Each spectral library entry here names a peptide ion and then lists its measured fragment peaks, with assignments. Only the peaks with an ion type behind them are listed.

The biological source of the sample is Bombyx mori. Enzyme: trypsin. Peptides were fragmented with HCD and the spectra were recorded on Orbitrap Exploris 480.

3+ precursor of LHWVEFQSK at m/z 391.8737
* (129.102 76) = y1-H2O
* (130.086 57) = y1-NH3
* (147.113 100) = y1
* (159.092 12) = imm W
* (216.135 13) = y2-H2O
* (223.155 11) = a2
* (234.147 48) = y2
* (251.151 97) = b2
* (276.134 14) = internal FQ
* (344.195 19) = y3-H2O
* (345.177 49) = y3-NH3
* (362.205 12) = y3
* (437.231 84) = b3
* (509.274 35) = y4
* (536.297 20) = b4
* (620.306 23) = y5-H2O
* (638.313 12) = y5
Estimated probability: 99%

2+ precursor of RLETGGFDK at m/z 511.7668
* (120.081 57) = imm F
* (129.103 100) = y1-H2O
* (130.087 73) = y1-NH3
* (147.113 99) = y1
* (244.130 8) = y2-H2O
* (262.141 36) = y2
* (399.238 8) = b3
* (502.766 10) = precursor-H2O(2+)
* (503.258 16) = precursor-NH3(2+)
* (557.307 7) = b5
* (586.337 7) = a6
* (614.327 44) = b6
* (733.403 47) = a7
* (761.397 31) = b7
* (859.398 12) = b8-NH3
* (876.426 73) = b8
Estimated probability: 99%

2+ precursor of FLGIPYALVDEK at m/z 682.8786
* (147.113 27) = y1
* (183.150 11) = internal IP-CO
* (211.144 10) = internal IP
* (233.130 13) = internal PY-CO
* (233.165 84) = a2
* (258.146 11) = y2-H2O
* (261.124 14) = internal PY
* (261.160 72) = b2
* (276.158 10) = y2
* (318.182 100) = b3
* (332.162 35) = internal PYA
* (391.184 11) = y3
* (445.246 26) = internal IPYA
* (490.252 16) = y4
* (544.316 12) = internal PYALV
* (603.342 12) = y5
* (659.341 14) = internal PYALVD
* (674.380 19) = y6
* (837.429 9) = y7
* (934.491 88) = y8
* (1104.599 13) = y10
Estimated probability: 99%

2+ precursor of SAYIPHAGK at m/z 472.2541
* (110.072 10) = imm H
* (129.103 23) = y1-H2O
* (130.087 6) = y1-NH3
* (131.082 51) = a2
* (136.076 100) = imm Y
* (147.113 10) = y1
* (159.077 19) = b2
* (204.135 5) = y2
* (209.105 4) = internal HA
* (235.120 27) = internal PH
* (249.160 18) = internal YI-CO
* (255.146 5) = y5(2+)
* (275.172 17) = y3
* (277.156 3) = internal YI
* (306.157 8) = internal PHA
* (322.141 20) = b3
* (363.177 4) = internal PHAG
* (412.232 14) = y4
* (509.285 79) = y5
* (622.371 12) = y6
* (785.432 13) = y7
Estimated probability: 99%